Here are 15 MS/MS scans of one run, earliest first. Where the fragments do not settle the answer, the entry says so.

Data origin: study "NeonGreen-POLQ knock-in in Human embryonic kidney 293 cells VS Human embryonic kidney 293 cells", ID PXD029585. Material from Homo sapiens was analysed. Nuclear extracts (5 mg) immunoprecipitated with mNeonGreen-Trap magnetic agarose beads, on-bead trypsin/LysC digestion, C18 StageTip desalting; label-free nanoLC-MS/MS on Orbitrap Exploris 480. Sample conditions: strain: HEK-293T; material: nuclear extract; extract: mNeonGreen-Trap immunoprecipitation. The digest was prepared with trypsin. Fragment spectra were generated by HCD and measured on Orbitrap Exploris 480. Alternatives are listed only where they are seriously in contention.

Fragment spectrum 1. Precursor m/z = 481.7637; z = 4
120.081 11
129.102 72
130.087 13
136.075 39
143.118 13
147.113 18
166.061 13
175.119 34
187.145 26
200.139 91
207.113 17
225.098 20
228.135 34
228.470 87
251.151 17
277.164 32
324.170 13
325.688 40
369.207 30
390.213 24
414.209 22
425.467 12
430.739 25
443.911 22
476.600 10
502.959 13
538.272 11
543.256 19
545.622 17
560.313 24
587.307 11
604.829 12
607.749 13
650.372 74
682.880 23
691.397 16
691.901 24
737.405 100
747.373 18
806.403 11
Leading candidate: REQEPTERPLKGIQSR (90%)
Mods: none
Mass error: -1.5 ppm
Explained intensity: 15%
Species: Homo sapiens
Marked peaks: [(175.12, "y1"), (390.21, "y3"), (414.21, "b3"), (543.26, "b4"), (560.31, "y5"), (691.40, "y12^2"), (691.90, "y12^2+i")]

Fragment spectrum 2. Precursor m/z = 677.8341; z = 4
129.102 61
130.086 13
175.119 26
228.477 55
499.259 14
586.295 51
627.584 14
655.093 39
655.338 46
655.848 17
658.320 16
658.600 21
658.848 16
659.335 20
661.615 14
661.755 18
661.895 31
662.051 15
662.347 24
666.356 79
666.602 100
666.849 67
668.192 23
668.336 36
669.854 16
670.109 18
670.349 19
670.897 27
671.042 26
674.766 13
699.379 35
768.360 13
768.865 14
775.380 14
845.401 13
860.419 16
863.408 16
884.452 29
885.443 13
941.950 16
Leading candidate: KQEDNQTEEHKAVSTVGQISSQHK (60%)
Marked peaks: [(129.10, "y1-H2O"), (130.09, "y1-NH3"), (499.26, "y4"), (586.30, "y5"), (662.35, "y13-H2O^2"), (699.38, "y6"), (863.41, "b15^2"), (884.45, "y8")]

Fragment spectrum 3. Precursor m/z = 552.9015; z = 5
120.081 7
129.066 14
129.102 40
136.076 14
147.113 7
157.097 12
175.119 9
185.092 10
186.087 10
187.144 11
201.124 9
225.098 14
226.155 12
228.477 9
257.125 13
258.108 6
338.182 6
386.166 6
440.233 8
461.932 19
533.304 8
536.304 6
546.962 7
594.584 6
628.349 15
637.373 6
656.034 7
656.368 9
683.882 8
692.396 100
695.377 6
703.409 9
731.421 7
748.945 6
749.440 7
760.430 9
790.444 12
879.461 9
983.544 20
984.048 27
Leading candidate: AGQEPSPKPGTDVIPAAPRKPREFSK (90%)
Mods: none
Mass error: -0.3 ppm
Explained intensity: 56%
Species: Homo sapiens
Marked peaks: [(120.08, "immonium F"), (129.07, "b2"), (129.10, "y1-H2O"), (147.11, "y1"), (257.13, "b3"), (386.17, "b4"), (461.93, "y12^3"), (656.03, "y18^3"), (656.37, "y18^3+i"), (683.88, "y12-NH3^2"), (692.40, "y12^2"), (748.95, "y13^2"), (749.44, "y13^2+i"), (983.54, "y18^2"), (984.05, "y18^2+i")]
Likely co-fragmented peptide: SHLSLVGTASGLGSNKK/3 at m/z 552.64, with b2 225.10, b3 338.18, y5 533.30, y7 703.41, y8 790.44

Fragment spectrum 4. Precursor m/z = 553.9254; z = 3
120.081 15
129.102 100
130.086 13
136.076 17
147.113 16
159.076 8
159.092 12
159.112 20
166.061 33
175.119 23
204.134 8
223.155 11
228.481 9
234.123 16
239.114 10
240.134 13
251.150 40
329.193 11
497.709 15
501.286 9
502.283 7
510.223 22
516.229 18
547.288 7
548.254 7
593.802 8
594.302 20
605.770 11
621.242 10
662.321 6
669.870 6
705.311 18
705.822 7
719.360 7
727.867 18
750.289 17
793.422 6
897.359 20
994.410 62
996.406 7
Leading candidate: IHTGEKPHQCGHCGR (90%)
Mods: none
Mass error: +1.5 ppm
Explained intensity: 31%
Species: Homo sapiens
Marked peaks: [(175.12, "y1"), (223.16, "a2"), (251.15, "b2"), (497.71, "y9^2"), (516.23, "y14^3"), (548.25, "parent-NH3^3"), (705.31, "y13^2"), (897.36, "y8"), (994.41, "y9")]

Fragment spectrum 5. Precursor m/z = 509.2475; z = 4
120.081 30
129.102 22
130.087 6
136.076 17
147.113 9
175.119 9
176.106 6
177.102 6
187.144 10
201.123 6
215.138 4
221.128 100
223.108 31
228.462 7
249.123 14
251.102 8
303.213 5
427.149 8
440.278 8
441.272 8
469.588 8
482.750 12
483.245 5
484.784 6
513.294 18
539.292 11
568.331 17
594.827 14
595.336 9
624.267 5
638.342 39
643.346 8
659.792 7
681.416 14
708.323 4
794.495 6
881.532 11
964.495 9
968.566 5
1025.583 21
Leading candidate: QPCPSESDIITEEDKSKK (60%)
Marked peaks: [(129.10, "y1-H2O"), (130.09, "y1-NH3"), (147.11, "y1"), (482.75, "y8^2"), (539.29, "y9^2"), (964.50, "y8")]
Likely co-fragmented peptide: TFSYGSSLIQHRK/3 at m/z 508.60, with b2 249.12, y2 303.21, y4 568.33, y5 681.42, y6 794.50, y7 881.53, y8 968.57, y9 1025.58

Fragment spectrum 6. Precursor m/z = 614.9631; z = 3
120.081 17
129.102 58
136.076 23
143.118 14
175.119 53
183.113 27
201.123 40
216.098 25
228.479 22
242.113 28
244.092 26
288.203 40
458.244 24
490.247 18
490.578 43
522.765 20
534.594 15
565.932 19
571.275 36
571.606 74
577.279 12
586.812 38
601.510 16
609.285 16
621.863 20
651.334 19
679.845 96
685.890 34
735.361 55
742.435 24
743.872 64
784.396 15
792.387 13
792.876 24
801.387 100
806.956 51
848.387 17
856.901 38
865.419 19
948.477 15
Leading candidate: [Acetyl]-AQDQGEKENPMRELR (99%)
Mods: acetylation on the N-terminus
Mass error: -0.8 ppm
Explained intensity: 56%
Species: Homo sapiens
Marked peaks: [(175.12, "y1"), (216.10, "int. QD-CO"), (242.11, "b2"), (244.09, "int. QD"), (288.20, "y2"), (458.24, "y7^2"), (522.77, "y8^2"), (534.59, "y13^3"), (577.28, "y14^3"), (586.81, "y9^2"), (609.29, "parent-NH3^3"), (651.33, "y10^2"), (679.85, "y11^2"), (735.36, "y12-NH3^2"), (743.87, "y12^2"), (792.39, "y13-H2O^2"), (792.88, "y13-NH3^2"), (801.39, "y13^2"), (856.90, "y14-NH3^2"), (865.42, "y14^2")]

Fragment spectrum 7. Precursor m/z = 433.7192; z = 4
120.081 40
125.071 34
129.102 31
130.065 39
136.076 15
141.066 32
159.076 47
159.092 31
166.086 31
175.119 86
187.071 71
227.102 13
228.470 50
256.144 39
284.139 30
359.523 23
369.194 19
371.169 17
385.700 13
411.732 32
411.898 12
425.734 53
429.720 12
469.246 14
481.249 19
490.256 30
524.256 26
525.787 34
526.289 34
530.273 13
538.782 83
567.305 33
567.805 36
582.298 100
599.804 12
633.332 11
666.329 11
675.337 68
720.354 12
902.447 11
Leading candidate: GEVPWSPELGRPHDR (99%)
Mods: none
Mass error: -0.7 ppm
Explained intensity: 60%
Species: Homo sapiens
Marked peaks: [(159.08, "a2"), (159.09, "immonium W"), (175.12, "y1"), (187.07, "b2"), (227.10, "int. PE"), (256.14, "int. PW-CO"), (284.14, "int. PW"), (359.52, "y9^3"), (369.19, "y6^2"), (371.17, "int. PWS"), (425.73, "y7^2"), (481.25, "y8-H2O^2"), (490.26, "y8^2"), (524.26, "y4"), (530.27, "y9-NH3^2"), (538.78, "y9^2"), (582.30, "y10^2"), (666.33, "y11-H2O^2"), (675.34, "y11^2"), (720.35, "y6-NH3")]

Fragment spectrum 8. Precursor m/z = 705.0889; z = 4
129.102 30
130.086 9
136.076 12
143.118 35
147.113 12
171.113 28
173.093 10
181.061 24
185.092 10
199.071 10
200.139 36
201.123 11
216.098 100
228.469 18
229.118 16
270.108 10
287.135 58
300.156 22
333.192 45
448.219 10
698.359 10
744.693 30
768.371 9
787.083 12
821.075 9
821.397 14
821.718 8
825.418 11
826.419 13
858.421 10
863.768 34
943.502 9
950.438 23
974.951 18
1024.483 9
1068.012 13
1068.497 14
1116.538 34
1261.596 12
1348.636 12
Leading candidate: SQAVEAPSVSVNHYSPNSHQHIDWK (99%)
Mods: none
Mass error: -0.1 ppm
Explained intensity: 71%
Species: Homo sapiens
Marked peaks: [(129.10, "y1-H2O"), (130.09, "y1-NH3"), (136.08, "immonium Y"), (143.12, "int. AV-CO"), (147.11, "y1"), (171.11, "int. AV"), (185.09, "int. PS"), (199.07, "b2-NH3"), (201.12, "int. VE-CO"), (216.10, "b2"), (229.12, "int. VE"), (270.11, "b3-NH3"), (287.14, "b3"), (300.16, "int. AVE"), (333.19, "y2"), (448.22, "y3"), (698.36, "y5"), (744.69, "y19^3"), (768.37, "y20^3"), (826.42, "y6"), (974.95, "y16^2"), (1024.48, "y17^2"), (1068.01, "y18^2"), (1116.54, "y19^2"), (1261.60, "y10"), (1348.64, "y11")]

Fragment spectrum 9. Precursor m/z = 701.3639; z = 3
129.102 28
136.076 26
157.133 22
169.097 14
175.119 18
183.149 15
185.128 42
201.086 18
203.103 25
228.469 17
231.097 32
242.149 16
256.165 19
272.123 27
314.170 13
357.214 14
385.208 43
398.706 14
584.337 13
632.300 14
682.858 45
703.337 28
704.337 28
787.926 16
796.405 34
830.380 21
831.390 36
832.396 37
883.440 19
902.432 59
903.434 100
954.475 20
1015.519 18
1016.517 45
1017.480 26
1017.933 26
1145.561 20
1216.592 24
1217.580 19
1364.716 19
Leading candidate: TEEPAPIPISHSATSPPGSVK (60%)
Marked peaks: [(129.10, "y1-H2O"), (203.10, "a2"), (231.10, "b2"), (584.34, "y6"), (682.86, "y14^2"), (787.93, "y16^2"), (1364.72, "y14")]
Likely co-fragmented peptide: IAAEIAQAEEQAR/2 at m/z 700.36, with y1 175.12, b2 185.13, b3 256.17, b4 385.21, y5 632.30, y6 703.34, y7 831.39, y8 902.43

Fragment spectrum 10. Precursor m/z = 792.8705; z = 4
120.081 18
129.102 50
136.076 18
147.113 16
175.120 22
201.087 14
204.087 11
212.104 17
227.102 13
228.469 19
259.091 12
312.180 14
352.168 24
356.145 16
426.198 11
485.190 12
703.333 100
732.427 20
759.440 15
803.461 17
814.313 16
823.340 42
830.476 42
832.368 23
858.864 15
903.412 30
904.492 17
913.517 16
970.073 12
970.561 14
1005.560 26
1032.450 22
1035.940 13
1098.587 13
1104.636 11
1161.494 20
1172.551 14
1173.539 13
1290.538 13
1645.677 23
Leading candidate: KILFQEAPNGPGAEAPEEEEEAEPYMHR (90%)
Mods: none
Mass error: +0.7 ppm
Explained intensity: 67%
Species: Homo sapiens
Marked peaks: [(120.08, "immonium F"), (136.08, "immonium Y"), (175.12, "y1"), (201.09, "int. EA"), (212.10, "int. PN"), (227.10, "int. PE"), (259.09, "int. EE"), (312.18, "y2"), (352.17, "y5^2"), (356.15, "int. PEE"), (426.20, "y3-NH3"), (485.19, "int. PEEE"), (703.33, "y5"), (759.44, "b6"), (823.34, "y13^2"), (830.48, "b7"), (832.37, "y6"), (858.86, "y14^2"), (903.41, "y7"), (1032.45, "y8"), (1035.94, "y18^2"), (1098.59, "b10"), (1161.49, "y9"), (1290.54, "y10"), (1645.68, "y13")]

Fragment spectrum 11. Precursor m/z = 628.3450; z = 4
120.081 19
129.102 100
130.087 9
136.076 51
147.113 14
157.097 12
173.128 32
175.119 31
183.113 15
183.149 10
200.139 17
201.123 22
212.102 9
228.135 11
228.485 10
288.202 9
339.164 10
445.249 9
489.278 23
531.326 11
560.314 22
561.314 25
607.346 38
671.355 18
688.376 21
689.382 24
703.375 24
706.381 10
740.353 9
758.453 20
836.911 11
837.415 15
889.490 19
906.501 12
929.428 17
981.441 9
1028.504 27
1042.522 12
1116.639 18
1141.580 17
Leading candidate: GVISEQGLREEVPPILQHHMLK (60%)
Marked peaks: [(129.10, "a2"), (130.09, "y1-NH3"), (147.11, "y1"), (157.10, "b2"), (607.35, "y10^2"), (906.50, "y7"), (1116.64, "y9")]

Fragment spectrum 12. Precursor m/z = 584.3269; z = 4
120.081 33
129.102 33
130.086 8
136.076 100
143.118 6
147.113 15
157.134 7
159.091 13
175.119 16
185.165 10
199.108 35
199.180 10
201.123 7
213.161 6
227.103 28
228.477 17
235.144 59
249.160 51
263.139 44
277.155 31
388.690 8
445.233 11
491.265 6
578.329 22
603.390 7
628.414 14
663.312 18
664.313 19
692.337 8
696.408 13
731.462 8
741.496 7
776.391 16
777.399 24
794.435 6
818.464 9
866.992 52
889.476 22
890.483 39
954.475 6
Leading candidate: VYLPEPPFPHAELIQTNKLK (90%)
Mods: none
Mass error: +0.1 ppm
Explained intensity: 63%
Species: Homo sapiens
Marked peaks: [(120.08, "immonium F"), (129.10, "y1-H2O"), (130.09, "y1-NH3"), (136.08, "immonium Y"), (147.11, "y1"), (199.11, "int. PE-CO"), (227.10, "int. PE"), (235.14, "a2"), (249.16, "int. YL-CO"), (263.14, "b2"), (277.16, "int. YL"), (578.33, "y15^3"), (696.41, "y12^2"), (818.46, "y14^2"), (866.99, "y15^2")]

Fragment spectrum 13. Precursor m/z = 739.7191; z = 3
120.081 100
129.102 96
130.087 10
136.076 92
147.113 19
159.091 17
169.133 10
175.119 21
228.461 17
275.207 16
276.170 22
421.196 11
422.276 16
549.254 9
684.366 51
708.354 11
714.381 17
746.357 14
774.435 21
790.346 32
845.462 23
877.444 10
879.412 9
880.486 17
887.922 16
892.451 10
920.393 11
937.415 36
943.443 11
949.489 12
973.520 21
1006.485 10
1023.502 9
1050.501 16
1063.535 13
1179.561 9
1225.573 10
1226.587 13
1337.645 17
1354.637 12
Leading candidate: RVAELDPVNSYQAWQLATR (90%)
Mods: none
Mass error: +0.7 ppm
Explained intensity: 45%
Species: Homo sapiens
Marked peaks: [(120.08, "b2-NH3^2"), (136.08, "immonium Y"), (159.09, "immonium W"), (175.12, "y1"), (276.17, "y2"), (684.37, "b6"), (774.44, "y6"), (845.46, "y7"), (880.49, "b8"), (973.52, "y8"), (1337.65, "y11")]
Likely co-fragmented peptide: NDQRFEFLQPWHQYNAYYEFKK/4 at m/z 738.60, with y1 147.11, y2 275.21, y3 422.28, y5 714.38, b6 790.35, y6 877.44, b7 937.42, b8 1050.50

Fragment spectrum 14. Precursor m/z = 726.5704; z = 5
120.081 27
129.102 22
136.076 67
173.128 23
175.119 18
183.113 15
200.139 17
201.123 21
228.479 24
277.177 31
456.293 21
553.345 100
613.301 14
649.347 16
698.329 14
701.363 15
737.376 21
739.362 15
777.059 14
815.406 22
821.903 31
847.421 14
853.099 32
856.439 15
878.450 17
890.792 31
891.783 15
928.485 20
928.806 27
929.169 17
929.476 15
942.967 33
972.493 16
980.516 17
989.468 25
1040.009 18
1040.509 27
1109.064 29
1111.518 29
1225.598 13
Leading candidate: QVMLNEMLLLDIHTHEAGTGQAGERPPSDLISR (90%)
Mods: none
Mass error: +0.5 ppm
Explained intensity: 26%
Species: Homo sapiens
Marked peaks: [(175.12, "y1"), (200.14, "a2"), (649.35, "y12^2"), (739.36, "y21^3"), (777.06, "y22^3"), (815.41, "y23^3"), (853.10, "y24^3"), (856.44, "y17^2"), (890.79, "y25^3"), (928.49, "y26^3"), (1040.01, "y20^2"), (1040.51, "y20^2+i")]

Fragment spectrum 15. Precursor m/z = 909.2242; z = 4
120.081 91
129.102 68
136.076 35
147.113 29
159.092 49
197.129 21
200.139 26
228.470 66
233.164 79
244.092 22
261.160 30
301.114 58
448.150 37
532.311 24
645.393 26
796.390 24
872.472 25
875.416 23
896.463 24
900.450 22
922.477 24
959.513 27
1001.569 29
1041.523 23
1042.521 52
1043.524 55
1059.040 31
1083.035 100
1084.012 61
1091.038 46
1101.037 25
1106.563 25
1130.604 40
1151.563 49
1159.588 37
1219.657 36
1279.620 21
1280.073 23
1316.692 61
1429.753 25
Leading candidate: LFDEKYKPVVLTDDQVDQALWEEQVLQKEK (90%)
Mods: none
Mass error: +1.7 ppm
Explained intensity: 58%
Species: Homo sapiens
Marked peaks: [(120.08, "immonium F"), (129.10, "y1-H2O"), (136.08, "immonium Y"), (147.11, "y1"), (159.09, "immonium W"), (197.13, "int. PV"), (233.16, "a2"), (244.09, "int. DQ"), (261.16, "b2"), (532.31, "y4"), (645.39, "y5"), (796.39, "b6"), (896.46, "b15^2"), (1001.57, "y8"), (1043.52, "y17^2"), (1059.04, "b18-NH3^2"), (1101.04, "y18^2"), (1130.60, "y9"), (1151.56, "y19^2"), (1159.59, "b20^2"), (1219.66, "b10"), (1316.69, "y10"), (1429.75, "y11")]